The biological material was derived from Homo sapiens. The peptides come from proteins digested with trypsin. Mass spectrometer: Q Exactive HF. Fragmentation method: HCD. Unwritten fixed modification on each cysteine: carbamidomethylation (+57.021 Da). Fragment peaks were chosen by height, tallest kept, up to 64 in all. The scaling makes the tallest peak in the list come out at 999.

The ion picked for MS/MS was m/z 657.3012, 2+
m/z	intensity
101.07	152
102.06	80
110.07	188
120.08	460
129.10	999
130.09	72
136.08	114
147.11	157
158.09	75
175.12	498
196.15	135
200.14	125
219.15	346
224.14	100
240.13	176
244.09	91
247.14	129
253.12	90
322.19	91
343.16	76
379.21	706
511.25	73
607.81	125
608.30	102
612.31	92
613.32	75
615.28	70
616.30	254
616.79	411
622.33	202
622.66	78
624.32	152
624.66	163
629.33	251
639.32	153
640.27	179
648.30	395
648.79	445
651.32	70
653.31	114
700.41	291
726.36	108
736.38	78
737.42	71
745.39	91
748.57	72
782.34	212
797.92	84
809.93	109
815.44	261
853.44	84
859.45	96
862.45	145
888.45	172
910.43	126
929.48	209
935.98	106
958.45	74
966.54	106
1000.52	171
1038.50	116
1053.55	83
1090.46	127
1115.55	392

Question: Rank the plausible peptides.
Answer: QM(ox)QKEEYWR - 99%

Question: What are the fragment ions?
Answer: 175.12 y1, 648.79 p-NH3(2+), 648.30 p-H2O(2+), 782.34 y5, 101.07 a1, 910.43 y6, 1038.50 y7, 136.08 immonium Y, 653.31 y4, 102.06 immonium E, 158.09 y1-NH3, 511.25 y7-NH3(2+)

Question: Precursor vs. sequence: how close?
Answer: The deviation from the calculated m/z of 657.3008 is +0.6 ppm.

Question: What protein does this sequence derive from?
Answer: Zinc finger RNA-binding protein (ZFR, Q96KR1), residues 639 to 647.

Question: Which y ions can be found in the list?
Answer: y1, y4, y5, y6 and y7.